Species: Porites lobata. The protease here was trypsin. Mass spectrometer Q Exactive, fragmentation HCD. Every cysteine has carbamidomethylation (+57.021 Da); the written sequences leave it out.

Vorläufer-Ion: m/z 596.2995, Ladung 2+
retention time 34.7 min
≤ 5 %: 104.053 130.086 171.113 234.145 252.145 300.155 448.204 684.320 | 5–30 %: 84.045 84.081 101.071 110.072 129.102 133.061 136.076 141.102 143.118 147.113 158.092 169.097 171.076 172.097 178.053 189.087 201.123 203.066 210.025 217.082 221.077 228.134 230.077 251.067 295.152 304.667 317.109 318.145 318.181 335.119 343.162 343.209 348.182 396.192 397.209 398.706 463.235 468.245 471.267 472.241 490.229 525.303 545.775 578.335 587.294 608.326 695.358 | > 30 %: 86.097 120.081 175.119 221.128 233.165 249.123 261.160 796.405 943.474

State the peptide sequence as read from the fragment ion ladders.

The precursor appears at m/z 596.2995 with charge 2+; its neutral mass is 1190.584 Da.

y-ion series, C-terminus onward, starting at 19.018 (water plus a proton):
y1 175.119: +156.101 = R
y3 343.209: +168.090 = a mass that would fit A + P
y4 471.267: +128.058 = Q
y5 608.326: +137.059 = H
y6 695.358: +87.032 = S
y7 796.405: +101.047 = T
y8 943.474: +147.069 = F
From the last y ion to the whole peptide (MH+): 248.12 = a mass that would fit F + T

The b series goes from the N-terminus, and its starting value is a proton (1.007):
b2 249.123: +248.116 = a mass that would fit F + T
b3 396.192: +147.069 = F

That gives (248.116 Da)FTSHQ(168.090 Da)R; these steps do not settle the rest.

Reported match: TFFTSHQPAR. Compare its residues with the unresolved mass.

The gap of 248.116 is TF, calculated 248.116.
The gap of 168.090 is PA, calculated 168.090.
Peptide mass: 1190.583 Da (calculated).

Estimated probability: 99%
Peaks accounted for:
- a2, 221.128
- imm(F), 120.081
- b2, 249.123
- y1, 175.119
- y8, 943.474
- y7, 796.405
- y3, 343.209
- y8++, 472.241
- y6, 695.358
- y5, 608.326
- y4, 471.267
- imm(Q), 101.071
- imm(H), 110.072
- y7++, 398.706
- internal PA, 169.097
- y6++, 348.182
- y9++, 545.775
- y5++, 304.667
- y8-H2O++, 463.235
- imm(Q-NH3), 84.045
- y1-NH3, 158.092
- internal TS-H2O, 171.076
- internal TS, 189.087
- b3, 396.192
- internal PA-CO, 141.102
- p-H2O++, 587.294